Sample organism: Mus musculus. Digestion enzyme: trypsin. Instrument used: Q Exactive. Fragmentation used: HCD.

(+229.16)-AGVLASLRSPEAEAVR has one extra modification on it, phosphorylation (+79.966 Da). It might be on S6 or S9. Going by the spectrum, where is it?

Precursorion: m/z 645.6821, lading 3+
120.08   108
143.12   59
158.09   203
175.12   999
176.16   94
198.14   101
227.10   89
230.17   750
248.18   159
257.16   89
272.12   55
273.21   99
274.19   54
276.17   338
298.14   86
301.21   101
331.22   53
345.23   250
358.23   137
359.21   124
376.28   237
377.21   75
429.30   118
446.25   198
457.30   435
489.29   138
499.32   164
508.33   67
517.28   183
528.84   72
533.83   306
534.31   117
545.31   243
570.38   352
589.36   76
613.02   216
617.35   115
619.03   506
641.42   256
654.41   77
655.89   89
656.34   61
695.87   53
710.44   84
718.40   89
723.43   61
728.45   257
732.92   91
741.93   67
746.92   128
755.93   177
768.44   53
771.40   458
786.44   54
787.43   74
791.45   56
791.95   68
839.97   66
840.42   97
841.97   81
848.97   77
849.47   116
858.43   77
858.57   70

b8++ at 499.32 and b6 at 728.45 can be explained by S9 but not by S6. The modification resides on S9; written in full, (+229.16)-AGVLASLRS(+79.97)PEAEAVR.

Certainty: near certain, 99%
What each peak is:
175.12	y1
274.19	y2
345.23	y3
545.31	y5
771.40	y7
301.21	b1
358.23	b2
457.30	b3
570.38	b4
641.42	b5
728.45	b6
499.32	b8++
695.87	b11++
158.09	y1-NH3
257.16	y2-NH3
656.34	y6-H2O
840.42	y8-H3PO4
710.44	b6-H2O
533.83	b9-H3PO4++
746.92	b13-H3PO4++
273.21	a1
429.30	a3
613.02	precursor-H3PO4+++
227.10	int PE
272.12	int AEA
298.14	int PEA
230.17	cleaved tag